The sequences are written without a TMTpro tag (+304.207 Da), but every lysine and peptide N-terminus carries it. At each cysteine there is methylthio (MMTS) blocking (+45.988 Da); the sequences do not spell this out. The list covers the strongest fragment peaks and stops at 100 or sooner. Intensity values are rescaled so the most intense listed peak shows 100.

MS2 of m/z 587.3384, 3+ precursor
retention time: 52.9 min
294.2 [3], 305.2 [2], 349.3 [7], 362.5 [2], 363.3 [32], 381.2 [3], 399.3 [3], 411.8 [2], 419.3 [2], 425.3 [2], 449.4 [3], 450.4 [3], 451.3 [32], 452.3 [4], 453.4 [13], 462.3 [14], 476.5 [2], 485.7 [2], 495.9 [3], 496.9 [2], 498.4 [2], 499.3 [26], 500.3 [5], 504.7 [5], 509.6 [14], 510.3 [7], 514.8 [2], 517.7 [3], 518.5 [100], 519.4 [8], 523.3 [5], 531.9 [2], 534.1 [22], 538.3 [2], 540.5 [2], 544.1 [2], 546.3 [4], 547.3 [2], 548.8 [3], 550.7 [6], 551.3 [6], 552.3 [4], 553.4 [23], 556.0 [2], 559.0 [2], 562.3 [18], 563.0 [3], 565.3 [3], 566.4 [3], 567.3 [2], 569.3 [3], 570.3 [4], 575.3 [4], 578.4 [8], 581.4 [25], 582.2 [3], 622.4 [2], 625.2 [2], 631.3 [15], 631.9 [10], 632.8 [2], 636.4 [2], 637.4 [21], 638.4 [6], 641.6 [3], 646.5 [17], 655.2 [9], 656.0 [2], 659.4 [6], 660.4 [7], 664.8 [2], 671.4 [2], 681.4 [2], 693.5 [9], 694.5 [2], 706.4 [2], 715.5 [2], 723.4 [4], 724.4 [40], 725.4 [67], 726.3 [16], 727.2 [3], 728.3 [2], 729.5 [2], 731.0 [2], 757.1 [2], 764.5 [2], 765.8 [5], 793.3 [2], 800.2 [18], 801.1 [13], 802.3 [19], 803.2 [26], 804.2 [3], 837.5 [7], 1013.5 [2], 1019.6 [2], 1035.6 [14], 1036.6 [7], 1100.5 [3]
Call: GHPEPTISWK (very strong, 99%)
Calculated mass: 1758.9914 Da
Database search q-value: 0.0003
Source protein: Roundabout homolog 1 (ROBO1, Q9Y6N7)
Species: Homo sapiens
Precursor neutral mass: 1758.993 Da
Residues whose order the peaks leave open: G1-H2, P3-E4, P5-T6
Identified fragments: b4(2+) at 363.3, y1 at 451.3, y1+i at 452.3, b6-H2O(2+) at 453.4, b6(2+) at 462.3, b2 at 499.3, b2+i at 500.3, y6(2+) at 518.5, b8-H2O(2+) at 553.4, b8(2+) at 562.3, b3-H2O at 578.4, p-H2O(3+) at 581.4, y8(2+) at 631.3, y2 at 637.4, y2+i at 638.4, b9-H2O(2+) at 646.5, b9(2+) at 655.2, y3 at 724.4, b4 at 725.4, b4+i at 726.3, y4 at 837.5, y6 at 1035.6

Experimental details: Sample origin: Homo sapiens. Recorded for this sample: strain: neuroblastoma cell line expressing inducible ALK-BirA*; material: cells; extract: streptavidin pull-down of biotinylated proteins. Proteins were digested with trypsin. Setup: Orbitrap Fusion Lumos, CID. Fragment m/z values are accurate only to about 0.5.